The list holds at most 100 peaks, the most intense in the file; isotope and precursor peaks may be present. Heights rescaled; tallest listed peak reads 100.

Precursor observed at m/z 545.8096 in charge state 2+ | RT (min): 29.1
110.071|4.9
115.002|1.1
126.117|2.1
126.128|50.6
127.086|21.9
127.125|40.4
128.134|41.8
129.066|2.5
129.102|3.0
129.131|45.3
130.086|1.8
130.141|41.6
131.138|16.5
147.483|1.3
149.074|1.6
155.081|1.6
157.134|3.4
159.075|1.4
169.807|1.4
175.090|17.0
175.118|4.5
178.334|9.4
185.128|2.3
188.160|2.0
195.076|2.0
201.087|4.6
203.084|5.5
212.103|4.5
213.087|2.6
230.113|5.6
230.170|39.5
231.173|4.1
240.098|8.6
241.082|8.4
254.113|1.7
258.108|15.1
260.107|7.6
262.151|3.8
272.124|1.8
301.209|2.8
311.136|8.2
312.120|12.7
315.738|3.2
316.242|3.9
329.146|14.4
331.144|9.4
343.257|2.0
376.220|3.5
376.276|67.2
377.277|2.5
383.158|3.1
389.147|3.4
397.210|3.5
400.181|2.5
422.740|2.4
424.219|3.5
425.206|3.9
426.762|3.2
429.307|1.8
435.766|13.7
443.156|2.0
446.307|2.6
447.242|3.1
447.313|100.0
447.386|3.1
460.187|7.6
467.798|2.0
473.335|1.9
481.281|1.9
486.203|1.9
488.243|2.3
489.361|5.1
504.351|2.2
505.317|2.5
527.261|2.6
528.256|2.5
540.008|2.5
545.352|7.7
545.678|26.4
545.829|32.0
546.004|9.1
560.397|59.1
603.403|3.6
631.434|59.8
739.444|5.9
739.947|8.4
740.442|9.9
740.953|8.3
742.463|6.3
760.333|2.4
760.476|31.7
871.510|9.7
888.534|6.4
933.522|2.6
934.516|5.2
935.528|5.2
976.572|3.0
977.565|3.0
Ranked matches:
- AMQEALAK(tmt) (confident, 99%)
PTMs: a TMT 6/10/11-plex tag on K8
Molecular formula: C44[13C]4H84N11[15N]O14S
Monoisotopic mass: 1089.6055 Da
Share of listed intensity explained: 71%
Bond coverage: 6 of 7
Order not fixed by the main ion series: A1-M2
Explained peaks: 126.117 reporter; 126.128 reporter; 127.125 reporter; 128.134 reporter; 129.131 reporter; 130.141 reporter; 131.138 reporter; 157.134 int AL-CO; 175.090 a2; 185.128 int AL; 201.087 int EA; 203.084 b2; 230.113 int QE-CO; 230.170 whole tag; 231.173 whole tag 13C; 240.098 int QE-H2O; 258.108 int QE; 260.107 int MQ; 311.136 int QEA-H2O; 329.146 int QEA; 331.144 b3; 376.276 y1; 377.277 y1 13C; 389.147 int MQE; 435.766 y6-H2O++; 443.156 b4-NH3; 447.313 y2; 460.187 b4; 560.397 y3; 631.434 y4; 742.463 y5-H2O; 760.476 y5; 871.510 y6-NH3; 888.534 y6

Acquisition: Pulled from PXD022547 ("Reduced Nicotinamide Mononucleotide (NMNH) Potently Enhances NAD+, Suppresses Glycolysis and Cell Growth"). Species: Homo sapiens. Sample details: material: cultured cells. For digestion, trypsin was used. Precursors were fragmented using HCD; instrument: Orbitrap Fusion Lumos.